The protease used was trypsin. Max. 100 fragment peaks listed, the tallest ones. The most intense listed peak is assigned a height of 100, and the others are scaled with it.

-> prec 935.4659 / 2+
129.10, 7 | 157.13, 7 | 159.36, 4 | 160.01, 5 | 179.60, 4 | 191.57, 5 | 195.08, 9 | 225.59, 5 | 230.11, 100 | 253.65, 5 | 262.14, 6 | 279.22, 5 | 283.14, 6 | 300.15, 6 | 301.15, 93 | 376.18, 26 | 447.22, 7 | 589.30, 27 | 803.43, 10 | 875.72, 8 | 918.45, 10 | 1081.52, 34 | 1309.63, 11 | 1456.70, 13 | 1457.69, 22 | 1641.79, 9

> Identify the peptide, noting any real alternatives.
TQALFDIYDTLNVNDK
Confidence in the match: 99%

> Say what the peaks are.
129.10 is y1-H2O+, 230.11 is b2+, 262.14 is y2+, 283.14 is b3-H2O+, 301.15 is b3+, 376.18 is y3+, 447.22 is ALFD internal, 589.30 is y5+, 803.43 is y7+, 918.45 is y8+, 1081.52 is y9+, 1309.63 is y11+, 1456.70 is y12+, 1457.69 is y12+ isotope